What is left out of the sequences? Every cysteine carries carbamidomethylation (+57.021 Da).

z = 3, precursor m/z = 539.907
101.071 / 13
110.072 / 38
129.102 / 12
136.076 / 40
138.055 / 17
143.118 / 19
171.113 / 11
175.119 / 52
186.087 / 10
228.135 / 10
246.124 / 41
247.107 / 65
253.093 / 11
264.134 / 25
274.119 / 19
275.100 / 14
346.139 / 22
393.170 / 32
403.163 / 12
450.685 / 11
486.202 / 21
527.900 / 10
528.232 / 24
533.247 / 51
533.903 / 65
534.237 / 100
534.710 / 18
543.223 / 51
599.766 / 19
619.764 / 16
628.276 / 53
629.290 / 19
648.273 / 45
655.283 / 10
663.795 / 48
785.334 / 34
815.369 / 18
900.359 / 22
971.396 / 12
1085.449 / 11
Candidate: QYAGLNADHDGWDR (99%)
Elemental formula: C69H96N22O24
Calculated monoisotopic mass: 1616.6968 Da
Bonds covered: 10 of 13
Protein: CNP1-like family protein (C7S16_2206, A0AAW9D0C6)
Measured neutral mass: 1616.699 Da
Fragment ions: parent-18^3 13C 534.24, parent-18^3 533.90, y11^2 628.28, y1 175.12, y9^2 543.22, y4 533.25, y12^2 663.80, y5 648.27, imm(Y) 136.08, imm(H) 110.07, y6 785.33, y6^2 393.17, a2 264.13, b3-17 346.14, y7 900.36, y8^2 486.20, GL-28 internal 143.12, y10^2 599.77, b2-18 274.12, y9-17^2 534.71, b8-18 815.37, y11-17^2 619.76, b2-17 275.10, a1 101.07, y8 971.40, b4-17 403.16, y7^2 450.69, GL internal 171.11, DH internal 253.09, NA internal 186.09, y12-17^2 655.28, LN internal 228.14

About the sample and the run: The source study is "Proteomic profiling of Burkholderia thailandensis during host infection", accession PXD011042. Organisms in this study: Homo sapiens and Burkholderia thailandensis. Recorded for this sample: extract: total lysate (input); fraction: gel band 9. The protease here was trypsin. These spectra were measured on Q Exactive.